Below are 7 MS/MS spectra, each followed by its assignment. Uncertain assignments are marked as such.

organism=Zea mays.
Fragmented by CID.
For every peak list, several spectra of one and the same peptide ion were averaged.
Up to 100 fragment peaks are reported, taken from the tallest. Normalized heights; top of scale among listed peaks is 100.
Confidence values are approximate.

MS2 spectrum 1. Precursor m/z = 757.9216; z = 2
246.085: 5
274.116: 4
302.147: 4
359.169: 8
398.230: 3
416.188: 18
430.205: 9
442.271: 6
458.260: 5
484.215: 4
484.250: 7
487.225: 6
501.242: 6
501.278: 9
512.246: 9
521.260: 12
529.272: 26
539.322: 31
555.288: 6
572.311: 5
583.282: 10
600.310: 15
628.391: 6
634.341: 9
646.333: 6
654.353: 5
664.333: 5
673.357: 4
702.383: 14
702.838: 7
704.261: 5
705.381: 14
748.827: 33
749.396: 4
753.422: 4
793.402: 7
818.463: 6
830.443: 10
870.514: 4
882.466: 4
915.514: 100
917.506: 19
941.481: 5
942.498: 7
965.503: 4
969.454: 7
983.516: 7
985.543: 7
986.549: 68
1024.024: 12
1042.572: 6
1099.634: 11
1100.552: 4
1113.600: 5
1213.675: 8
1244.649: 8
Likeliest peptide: AVMNIAPLAISTTGR
How sure: 99%
Other contenders: none found
Backbone bonds with an ion: 8 of 14; Order taken from the database: A1-M3, S11-R15
Marked peaks:
246.09 int MN
302.15 b3
359.17 int MNI
416.19 b4
430.21 int MNIA
458.26 y9^2
501.28 a5
512.25 b5-17
521.26 y5
529.27 b5
572.31 a6
583.28 b6-17
600.31 b6
634.34 y6
705.38 y7
749.40 precursor-17^2
818.46 y8
915.51 y9
986.55 y10
1099.63 y11
1213.68 y12

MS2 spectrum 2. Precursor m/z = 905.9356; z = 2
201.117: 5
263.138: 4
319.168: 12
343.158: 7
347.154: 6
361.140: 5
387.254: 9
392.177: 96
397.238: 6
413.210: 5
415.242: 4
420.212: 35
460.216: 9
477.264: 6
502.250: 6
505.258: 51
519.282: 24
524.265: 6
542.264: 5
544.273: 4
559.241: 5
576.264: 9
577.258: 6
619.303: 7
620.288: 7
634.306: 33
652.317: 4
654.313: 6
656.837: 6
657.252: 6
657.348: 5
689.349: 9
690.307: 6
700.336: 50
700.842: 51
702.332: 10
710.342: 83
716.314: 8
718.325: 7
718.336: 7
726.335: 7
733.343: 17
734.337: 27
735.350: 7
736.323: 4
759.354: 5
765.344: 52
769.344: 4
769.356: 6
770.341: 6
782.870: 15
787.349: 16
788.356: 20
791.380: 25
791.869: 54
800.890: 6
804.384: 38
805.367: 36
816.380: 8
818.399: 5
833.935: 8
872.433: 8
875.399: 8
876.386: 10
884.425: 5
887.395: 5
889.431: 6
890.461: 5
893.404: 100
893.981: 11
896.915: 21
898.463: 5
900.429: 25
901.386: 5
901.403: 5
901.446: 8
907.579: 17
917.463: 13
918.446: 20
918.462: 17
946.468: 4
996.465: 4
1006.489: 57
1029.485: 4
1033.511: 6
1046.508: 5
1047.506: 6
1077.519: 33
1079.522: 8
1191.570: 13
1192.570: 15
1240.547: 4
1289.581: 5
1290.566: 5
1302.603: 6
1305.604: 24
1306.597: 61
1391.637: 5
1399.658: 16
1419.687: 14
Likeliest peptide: DLYIN(deam)NAIQMDVTGSR
How sure: 60%
Other contenders: DLYINN(deam)AIQMDVTGSR 40%
Marked peaks under the best match:
201.12 a2
319.17 y3
343.16 int IN(deam)N
392.18 b3
420.21 y4
477.26 a4
502.25 y5-17
505.26 b4
519.28 y5
620.29 b5
634.31 y6
710.34 y13^2
716.31 b6-18
734.34 b6
735.35 b6 isotope
765.34 y7
782.87 y14-18^2
787.35 b7-18
788.36 b7-17
791.87 y14^2
805.37 b7
875.40 y8-18
876.39 y8-17
890.46 a8
893.40 y8
896.92 precursor-18^2
900.43 b8-18
901.40 b8-17
901.45 b8-18 isotope
918.46 b8
1006.49 y9
1029.49 b9-17
1046.51 b9
1047.51 b9 isotope
1077.52 y10
1191.57 y11
1192.57 y11 isotope
1289.58 y12-17
1290.57 y12-17 isotope
1306.60 y12
1391.64 b12
1419.69 y13

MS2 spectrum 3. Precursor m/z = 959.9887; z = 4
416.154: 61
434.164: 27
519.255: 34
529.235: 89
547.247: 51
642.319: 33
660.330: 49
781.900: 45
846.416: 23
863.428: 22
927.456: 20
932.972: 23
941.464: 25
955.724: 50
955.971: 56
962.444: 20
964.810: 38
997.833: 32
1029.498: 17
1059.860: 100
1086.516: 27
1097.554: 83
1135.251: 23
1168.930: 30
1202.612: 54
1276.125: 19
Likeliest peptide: AC(cam)TTIIWVASALHAAVNFGQYPYAGYLPNRPTASR
How sure: 90%
Other contenders: none found
Backbone bonds with an ion: 12 of 34; Order taken from the database: A1-C2, A9-V16, P22-R35
Marked peaks:
416.15 b4-18
434.16 b4
519.26 a5
529.24 b5-18
547.25 b5
642.32 b6-18
660.33 b6
781.90 y14^2
846.42 b7
863.43 y15^2
927.46 y16^2
955.72 precursor-17^4
955.97 y17^2
964.81 y27^3
997.83 y28^3
1029.50 y18^2
1059.86 y29^3
1086.52 y19^2
1097.55 y30^3
1202.61 y33^3

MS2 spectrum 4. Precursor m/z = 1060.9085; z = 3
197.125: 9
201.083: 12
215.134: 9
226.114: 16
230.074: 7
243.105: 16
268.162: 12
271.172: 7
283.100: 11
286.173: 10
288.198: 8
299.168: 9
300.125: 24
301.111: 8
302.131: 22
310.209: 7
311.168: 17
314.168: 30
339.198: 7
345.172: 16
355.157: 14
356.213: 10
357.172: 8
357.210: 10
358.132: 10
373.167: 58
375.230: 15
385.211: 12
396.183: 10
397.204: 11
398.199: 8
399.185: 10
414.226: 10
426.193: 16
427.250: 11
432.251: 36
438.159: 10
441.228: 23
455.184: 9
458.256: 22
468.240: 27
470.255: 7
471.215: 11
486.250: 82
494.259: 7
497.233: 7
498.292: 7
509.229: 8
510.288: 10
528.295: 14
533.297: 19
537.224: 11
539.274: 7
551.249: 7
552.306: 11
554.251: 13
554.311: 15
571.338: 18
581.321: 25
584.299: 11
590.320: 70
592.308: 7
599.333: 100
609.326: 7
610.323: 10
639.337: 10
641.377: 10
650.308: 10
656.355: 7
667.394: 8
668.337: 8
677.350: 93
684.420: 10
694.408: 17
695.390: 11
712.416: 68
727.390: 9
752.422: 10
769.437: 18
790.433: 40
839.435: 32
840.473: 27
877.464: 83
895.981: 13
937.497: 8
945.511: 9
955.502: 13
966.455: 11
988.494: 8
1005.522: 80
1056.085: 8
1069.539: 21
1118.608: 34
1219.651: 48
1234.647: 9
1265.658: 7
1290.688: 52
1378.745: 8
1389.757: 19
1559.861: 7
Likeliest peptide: ATAELLLGADNPVIN(deam)QGLVATLQSLSGTGSLR
How sure: 65%
Other contenders: ATAELLLGADNPVINQ(deam)GLVATLQSLSGTGSLR 30%
Marked peaks under the best match:
197.13 int PV
201.08 int AE
215.13 int TL
226.11 b3-18
230.07 int DN
268.16 int ATL-18
271.17 y2-17
286.17 int ATL
288.20 y2
299.17 int QGL
301.11 int ADN
302.13 int TAE
310.21 int PVI
311.17 int NPV
314.17 int AEL
345.17 a4
355.16 b4-18
356.21 int ELL
357.17 int IN(deam)Q
358.13 int GADN
373.17 b4
375.23 y3
414.23 int ATLQ
426.19 int DNPV
427.25 int AELL
432.25 y4
458.26 a5
468.24 b5-18
486.25 b5
494.26 y10-18^2
533.30 y5
571.34 a6
581.32 b6-18
590.32 y6
599.33 b6
610.32 y12^2
677.35 y7
684.42 a7
694.41 b7-18
712.42 b7
769.44 b8
790.43 y8
840.47 b9
877.46 y9
937.50 b10-18
955.50 b10
988.49 y10-17
1005.52 y10
1069.54 b11
1118.61 y11
1219.65 y12
1265.66 b13
1290.69 y13
1378.75 b14
1389.76 y14
1559.86 y16

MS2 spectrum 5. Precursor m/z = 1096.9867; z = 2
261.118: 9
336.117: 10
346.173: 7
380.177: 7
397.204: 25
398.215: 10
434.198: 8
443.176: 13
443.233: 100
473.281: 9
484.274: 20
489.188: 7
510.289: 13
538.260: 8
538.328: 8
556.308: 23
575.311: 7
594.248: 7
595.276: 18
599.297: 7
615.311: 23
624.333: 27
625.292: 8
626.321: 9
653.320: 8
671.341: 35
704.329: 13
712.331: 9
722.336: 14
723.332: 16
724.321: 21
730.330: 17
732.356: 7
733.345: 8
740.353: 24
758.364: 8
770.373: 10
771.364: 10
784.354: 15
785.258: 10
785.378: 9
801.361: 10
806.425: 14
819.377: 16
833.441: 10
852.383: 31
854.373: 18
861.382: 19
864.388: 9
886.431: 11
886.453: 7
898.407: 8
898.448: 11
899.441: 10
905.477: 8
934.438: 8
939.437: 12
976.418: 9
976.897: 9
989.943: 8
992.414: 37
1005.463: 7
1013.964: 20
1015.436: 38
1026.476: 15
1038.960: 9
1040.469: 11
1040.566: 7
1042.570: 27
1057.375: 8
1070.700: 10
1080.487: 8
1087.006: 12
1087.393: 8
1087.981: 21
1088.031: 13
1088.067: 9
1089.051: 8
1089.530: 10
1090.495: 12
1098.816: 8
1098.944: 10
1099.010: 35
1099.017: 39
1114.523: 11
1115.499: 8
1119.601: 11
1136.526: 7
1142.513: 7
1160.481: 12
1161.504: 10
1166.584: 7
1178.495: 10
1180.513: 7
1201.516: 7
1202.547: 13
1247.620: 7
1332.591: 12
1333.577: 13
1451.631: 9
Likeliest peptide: AGLELMDMMSVYQEGAYER
How sure: 99%
Other contenders: none found
Backbone bonds with an ion: 12 of 18; Order taken from the database: A1-L3, E4-L5, A16-R19
Marked peaks:
484.27 b5
538.26 y4
595.28 y5
615.31 b6
712.33 b7-18
723.33 y12-18^2
724.32 y6
730.33 b7
852.38 y7
861.38 b8
976.42 y16^2
992.41 b9
1015.44 y8
1087.98 precursor-18^2
1114.52 y9
1160.48 b11-18
1178.50 b11
1201.52 y10
1332.59 y11
1333.58 y11 isotope
1451.63 b13-18

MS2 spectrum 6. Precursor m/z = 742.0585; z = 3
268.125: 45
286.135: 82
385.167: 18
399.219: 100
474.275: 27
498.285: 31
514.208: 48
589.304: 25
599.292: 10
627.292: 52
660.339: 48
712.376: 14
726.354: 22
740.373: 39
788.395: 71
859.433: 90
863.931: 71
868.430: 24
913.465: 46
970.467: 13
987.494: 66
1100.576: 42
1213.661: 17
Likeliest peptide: (ac)-ATAIVPTDAELLQAQADLWR
How sure: 99%
Other contenders: none found
Backbone bonds with an ion: 11 of 19; Order taken from the database: A1-A3, P6-E10, L18-R20
Marked peaks:
268.13 b3-18
286.14 b3
385.17 int PTDA
399.22 b4
474.28 y3
498.29 b5
514.21 int PTDAE
589.30 y4
627.29 int PTDAEL
660.34 y5
788.40 y6
859.43 y7
863.93 y15^2
913.47 y16^2
970.47 y8-17
987.49 y8
1100.58 y9
1213.66 y10

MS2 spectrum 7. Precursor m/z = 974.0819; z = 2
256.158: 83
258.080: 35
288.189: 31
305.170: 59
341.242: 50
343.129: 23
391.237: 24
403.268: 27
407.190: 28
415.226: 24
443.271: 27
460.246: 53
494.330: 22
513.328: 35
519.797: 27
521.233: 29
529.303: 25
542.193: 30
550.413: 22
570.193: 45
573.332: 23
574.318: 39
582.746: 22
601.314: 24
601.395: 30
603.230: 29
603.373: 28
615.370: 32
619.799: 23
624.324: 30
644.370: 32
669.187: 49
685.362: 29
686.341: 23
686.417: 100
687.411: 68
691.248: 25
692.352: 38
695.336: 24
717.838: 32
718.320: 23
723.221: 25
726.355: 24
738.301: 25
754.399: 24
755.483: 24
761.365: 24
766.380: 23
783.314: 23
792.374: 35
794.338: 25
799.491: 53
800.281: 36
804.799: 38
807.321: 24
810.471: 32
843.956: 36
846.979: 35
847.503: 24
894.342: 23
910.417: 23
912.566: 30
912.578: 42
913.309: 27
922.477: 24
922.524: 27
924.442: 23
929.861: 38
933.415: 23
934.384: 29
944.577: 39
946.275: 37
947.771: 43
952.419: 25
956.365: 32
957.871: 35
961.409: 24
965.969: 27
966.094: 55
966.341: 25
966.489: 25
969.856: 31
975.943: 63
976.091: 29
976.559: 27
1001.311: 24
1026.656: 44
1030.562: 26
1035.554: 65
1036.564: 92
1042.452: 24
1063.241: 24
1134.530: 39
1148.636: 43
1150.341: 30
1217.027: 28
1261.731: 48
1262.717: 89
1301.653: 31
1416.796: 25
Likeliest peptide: AAIIGFLLLIDFELLTGK
How sure: 90%
Other contenders: none found
Backbone bonds with an ion: 8 of 17; Order taken from the database: A1-I3, I4-F6, D11-E13, T16-K18
Marked peaks:
256.16 b3
305.17 y3
513.33 y5-18
573.33 b6
686.42 b7
687.41 b7 isotope
799.49 b8
912.58 b9
922.48 y8
1035.55 y9
1148.64 y10
1261.73 y11
1416.80 b13